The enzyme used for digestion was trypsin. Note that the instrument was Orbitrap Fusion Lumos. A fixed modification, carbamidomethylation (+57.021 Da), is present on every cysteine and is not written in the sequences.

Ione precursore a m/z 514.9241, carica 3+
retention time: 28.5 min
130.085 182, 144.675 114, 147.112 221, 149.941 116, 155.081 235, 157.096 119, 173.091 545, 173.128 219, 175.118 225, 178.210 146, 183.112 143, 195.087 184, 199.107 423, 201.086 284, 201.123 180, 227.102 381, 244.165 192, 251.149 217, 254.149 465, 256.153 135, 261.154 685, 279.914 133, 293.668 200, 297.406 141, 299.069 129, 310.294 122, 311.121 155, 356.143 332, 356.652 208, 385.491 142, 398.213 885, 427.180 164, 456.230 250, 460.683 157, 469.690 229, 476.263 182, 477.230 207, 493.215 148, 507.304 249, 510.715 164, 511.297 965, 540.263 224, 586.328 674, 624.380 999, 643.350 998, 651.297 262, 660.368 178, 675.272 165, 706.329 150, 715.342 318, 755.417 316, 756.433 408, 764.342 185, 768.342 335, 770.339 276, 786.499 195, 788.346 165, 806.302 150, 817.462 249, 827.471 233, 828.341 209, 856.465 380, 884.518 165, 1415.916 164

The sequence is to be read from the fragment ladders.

Converting the precursor at m/z 514.9241 (3+) to neutral mass gives 1541.750 Da.

The y-ion series, read from the C-terminus, with a start of 19.018 (water plus a proton):
y1 147.112: +128.094 = K
y? 261.154: +114.042 = tentatively N, or G + G
y? 398.213: +137.059 = H
y? 511.297: +113.084 = L/I
y? 624.380: +113.083 = L/I
y? 755.417: +131.037 = M
y? 856.465: +101.048 = T
From the last y ion to the whole peptide (MH+): 686.29 = an open gap

b-ion series, N-terminus onward, starting at 1.007 (a proton):
b? 540.263: +539.256 = an open gap
b? 788.346: +248.083 = perhaps M(+15.99) + T (order unknown)

Joining the ladders at b 540.263 and y 856.465: 147.04 = M(+15.99)

These singly charged ions give only part of the sequence: <539.256>M[Oxidation]TMLLH<114.042>K. Any L could be I.

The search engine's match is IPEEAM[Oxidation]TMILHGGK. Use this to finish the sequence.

539.256 = IPEEA (calculated 539.259)
114.042 = GG (calculated 114.043)
The peptide's calculated mass is 1541.758 Da.

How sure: very high
Marked peaks: 624.380 -> y6 | 511.297 -> y5 | 398.213 -> y4 | 261.154 -> y3 | 856.465 -> y8 | 356.143 -> PEE internal | 715.342 -> y13++ | 755.417 -> y7 | 770.339 -> b7-H2O | 540.263 -> b5 | 147.112 -> y1 | 477.230 -> y13+++ | 130.085 -> y1-NH3 | 788.346 -> b7 | 427.180 -> PEEA internal | 706.329 -> y13-H2O++ | 493.215 -> M[Oxidation]TMI internal | 256.153 -> y5++
Likely also present: LSALGPGGLSR [z=2] - 175.118 -> y1 | 201.123 -> b2 | 586.328 -> y6 | 643.350 -> y7 | 756.433 -> y8 | 827.471 -> y9